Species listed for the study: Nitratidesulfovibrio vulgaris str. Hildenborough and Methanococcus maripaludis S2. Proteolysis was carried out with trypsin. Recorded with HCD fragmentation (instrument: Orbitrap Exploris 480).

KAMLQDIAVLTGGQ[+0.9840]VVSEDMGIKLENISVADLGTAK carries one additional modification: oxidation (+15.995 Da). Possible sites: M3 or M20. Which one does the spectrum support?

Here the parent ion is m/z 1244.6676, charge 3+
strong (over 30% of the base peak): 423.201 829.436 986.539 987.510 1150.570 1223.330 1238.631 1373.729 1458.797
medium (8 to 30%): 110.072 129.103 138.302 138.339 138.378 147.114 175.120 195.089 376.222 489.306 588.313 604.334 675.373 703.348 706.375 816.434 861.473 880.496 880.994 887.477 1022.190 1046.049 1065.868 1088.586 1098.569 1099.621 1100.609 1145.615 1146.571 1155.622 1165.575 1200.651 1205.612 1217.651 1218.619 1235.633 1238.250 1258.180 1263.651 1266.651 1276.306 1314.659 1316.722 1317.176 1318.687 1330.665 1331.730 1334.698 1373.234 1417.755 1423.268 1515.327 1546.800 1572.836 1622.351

ion(s): b9 at 986.539, y27++ at 1373.729 and y28++ at 1423.268 | fits: M3 | does not fit: M20. The modified residue is M3: KAM[+15.9949]LQDIAVLTGGQ[+0.9840]VVSEDMGIKLENISVADLGTAK.

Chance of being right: 0.85
Annotation: 147.114 (y1), 376.222 (y4), 489.306 (y5), 604.334 (y6), 675.373 (y7), 861.473 (y9), 1088.586 (y11), 1217.651 (y12), 1458.797 (y14), 880.496 (y17++), 1046.049 (y20++), 1266.651 (y25++), 1317.176 (y26++), 1373.729 (y27++), 1423.268 (y28++), 1515.327 (y30++), 1572.836 (y31++), 588.313 (b5), 703.348 (b6), 816.434 (b7), 887.477 (b8), 986.539 (b9), 1099.621 (b10), 1200.651 (b11), 1258.180 (b24++), 1622.351 (b31++), 129.103 (y1-H2O), 1223.330 (precursor-CH4SO+++), 1238.631 (precursor-H2O+++), 880.994 (y17++ iso1)